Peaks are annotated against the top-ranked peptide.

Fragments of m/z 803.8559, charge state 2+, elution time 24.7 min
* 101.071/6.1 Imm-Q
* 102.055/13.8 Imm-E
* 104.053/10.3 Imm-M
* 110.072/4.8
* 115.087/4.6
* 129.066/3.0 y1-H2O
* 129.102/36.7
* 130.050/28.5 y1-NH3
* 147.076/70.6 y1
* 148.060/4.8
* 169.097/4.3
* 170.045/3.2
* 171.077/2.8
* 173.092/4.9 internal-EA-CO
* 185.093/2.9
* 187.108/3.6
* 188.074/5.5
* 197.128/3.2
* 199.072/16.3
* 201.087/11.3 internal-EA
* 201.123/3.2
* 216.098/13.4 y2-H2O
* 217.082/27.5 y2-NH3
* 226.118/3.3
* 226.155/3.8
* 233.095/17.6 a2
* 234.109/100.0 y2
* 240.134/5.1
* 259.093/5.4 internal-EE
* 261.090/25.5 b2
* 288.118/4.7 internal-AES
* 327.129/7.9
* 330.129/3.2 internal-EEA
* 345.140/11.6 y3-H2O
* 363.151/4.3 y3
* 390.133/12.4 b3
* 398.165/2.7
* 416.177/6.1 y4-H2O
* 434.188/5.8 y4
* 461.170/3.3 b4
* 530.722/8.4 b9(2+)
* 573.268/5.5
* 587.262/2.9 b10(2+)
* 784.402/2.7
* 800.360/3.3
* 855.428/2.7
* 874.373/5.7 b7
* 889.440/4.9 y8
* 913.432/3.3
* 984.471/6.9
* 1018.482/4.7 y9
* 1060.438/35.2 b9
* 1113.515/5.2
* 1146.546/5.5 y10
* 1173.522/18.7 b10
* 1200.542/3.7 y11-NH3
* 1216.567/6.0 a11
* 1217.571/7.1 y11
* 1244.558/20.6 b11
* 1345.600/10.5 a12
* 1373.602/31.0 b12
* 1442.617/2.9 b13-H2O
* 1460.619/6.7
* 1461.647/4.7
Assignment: MEEAQERADIAESQ
Conf.: confident, 99%
Precursor mass error: +2.0 ppm
Explained intensity: 78%
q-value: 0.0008
Measured neutral mass: 1605.697 Da
Order taken from the database: M1-E2, A8-D9

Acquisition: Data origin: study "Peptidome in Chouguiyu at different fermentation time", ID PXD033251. Origin (species): Siniperca chuatsi. The study profiles the peptidome of Chouguiyu, a traditional fermented mandarin fish, after 0, 4 and 8 days of fermentation, with three samples per time point. It aims to identify ACE inhibitory peptides, their precursor proteins, and the microbes whose proteases may form them. Sample details: material: fermented fish (Chouguiyu); treatment: spontaneous fermentation; time: 8 days fermentation; extract: peptide extract (0.01 M HCl, ethanol deproteinised). Protease: none. These are HCD spectra acquired on Q Exactive HF.